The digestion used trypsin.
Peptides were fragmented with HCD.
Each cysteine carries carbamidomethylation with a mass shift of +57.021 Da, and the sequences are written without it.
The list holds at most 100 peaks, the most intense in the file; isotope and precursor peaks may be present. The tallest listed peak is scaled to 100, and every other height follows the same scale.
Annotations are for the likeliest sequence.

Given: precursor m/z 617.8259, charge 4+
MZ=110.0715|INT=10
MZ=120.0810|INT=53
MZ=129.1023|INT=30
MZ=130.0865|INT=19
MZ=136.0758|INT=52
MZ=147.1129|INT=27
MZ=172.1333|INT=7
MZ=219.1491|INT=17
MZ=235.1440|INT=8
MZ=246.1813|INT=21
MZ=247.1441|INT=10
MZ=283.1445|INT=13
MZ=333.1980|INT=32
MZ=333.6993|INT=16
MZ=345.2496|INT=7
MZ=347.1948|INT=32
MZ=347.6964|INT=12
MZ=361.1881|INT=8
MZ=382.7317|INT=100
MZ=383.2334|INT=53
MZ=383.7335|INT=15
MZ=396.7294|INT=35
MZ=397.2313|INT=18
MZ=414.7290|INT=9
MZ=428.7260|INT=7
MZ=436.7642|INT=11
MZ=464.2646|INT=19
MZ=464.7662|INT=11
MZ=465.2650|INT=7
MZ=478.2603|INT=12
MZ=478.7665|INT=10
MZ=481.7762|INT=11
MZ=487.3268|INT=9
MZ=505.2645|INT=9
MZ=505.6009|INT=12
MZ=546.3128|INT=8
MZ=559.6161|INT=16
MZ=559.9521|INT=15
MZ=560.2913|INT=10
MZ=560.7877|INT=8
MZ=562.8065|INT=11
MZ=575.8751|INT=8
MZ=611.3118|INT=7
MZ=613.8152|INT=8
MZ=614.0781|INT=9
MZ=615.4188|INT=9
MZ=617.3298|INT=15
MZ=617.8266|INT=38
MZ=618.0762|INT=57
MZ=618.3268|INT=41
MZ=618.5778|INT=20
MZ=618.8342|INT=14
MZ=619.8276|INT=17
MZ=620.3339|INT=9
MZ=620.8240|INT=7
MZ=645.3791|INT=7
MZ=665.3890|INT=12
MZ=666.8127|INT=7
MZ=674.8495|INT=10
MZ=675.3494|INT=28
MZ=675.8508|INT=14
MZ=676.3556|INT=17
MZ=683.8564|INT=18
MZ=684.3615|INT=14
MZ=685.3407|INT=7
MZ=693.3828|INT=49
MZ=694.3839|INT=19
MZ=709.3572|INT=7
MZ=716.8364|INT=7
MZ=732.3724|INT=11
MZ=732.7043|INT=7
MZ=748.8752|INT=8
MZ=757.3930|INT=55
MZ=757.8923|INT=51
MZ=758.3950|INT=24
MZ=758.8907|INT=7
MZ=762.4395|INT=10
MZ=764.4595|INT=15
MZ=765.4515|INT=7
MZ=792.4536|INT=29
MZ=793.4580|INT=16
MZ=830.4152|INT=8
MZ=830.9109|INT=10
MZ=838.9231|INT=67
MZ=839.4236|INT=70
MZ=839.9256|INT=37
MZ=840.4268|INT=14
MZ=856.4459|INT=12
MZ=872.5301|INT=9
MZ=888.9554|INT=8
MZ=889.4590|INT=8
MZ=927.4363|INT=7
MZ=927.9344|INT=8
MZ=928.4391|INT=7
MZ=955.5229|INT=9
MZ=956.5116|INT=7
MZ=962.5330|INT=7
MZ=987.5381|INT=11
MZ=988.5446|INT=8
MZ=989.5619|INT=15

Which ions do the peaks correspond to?
y1 +K at 147.1129 | y2 +V at 246.1813 | y3 +V at 345.2496 | y5 +AA at 487.3268 | y6 +K at 615.4188 | y9 +AAD at 872.5301 | y9++ at 436.7642 | y10 +D at 987.5381 | y11++ +H at 562.8065 | y12++ +N at 619.8276 | y13++ +Q at 683.8564 | y14++ +F at 757.3930 | y14+++ at 505.2645 | y15++ +Y at 838.9231 | y15+++ at 559.6161 | b5 at 546.3128 | b6 +F at 693.3828 | b6++ at 347.1948 | b7 +V at 792.4536 | b7++ at 396.7294 | b8 +Y at 955.5229 | b8++ at 478.2603 | b16++ at 927.4363 | y1-H2O at 129.1023 | y1-NH3 at 130.0865 | y12-NH3++ at 611.3118 | y13-H2O++ at 674.8495 | y13-NH3++ at 675.3494 | y14-NH3++ at 748.8752 | y15-NH3++ at 830.4152 | b12-H2O++ at 732.3724 | a6 at 665.3890 | a7 at 764.4595 | prec++++ at 617.8266 | FV-CO internal at 219.1491 | FV internal at 247.1441 | immonium H at 110.0715 | immonium F at 120.0810 | immonium Y at 136.0758 | b6++ M+1 at 347.6964 | b7++ M+1 at 397.2313 | b8++ M+1 at 478.7665 | y14+++ M+1 at 505.6009 | y15+++ M+1 at 559.9521 | y15+++ M+2 at 560.2913 | prec++++ M+1 at 618.0762 | prec++++ M+2 at 618.3268 | prec++++ M+3 at 618.5778 | y12++ M+1 at 620.3339 | y13-NH3++ M+1 at 675.8508 | y13-NH3++ M+2 at 676.3556 | y13++ M+1 at 684.3615 | b6 M+1 at 694.3839 | y14++ M+1 at 757.8923 | y14++ M+2 at 758.3950 | y14++ M+3 at 758.8907 | b7 M+1 at 793.4580 | y15-NH3++ M+1 at 830.9109 | y15++ M+1 at 839.4236 | y15++ M+2 at 839.9256 | y15++ M+3 at 840.4268 | b16++ M+1 at 927.9344 | b16++ M+2 at 928.4391 | y10 M+1 at 988.5446

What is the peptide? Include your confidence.
1. KRGFGFVYFQNHDAADKAAVVK [near certain]

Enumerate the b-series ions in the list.
b5, b6, b7, b8 and b16.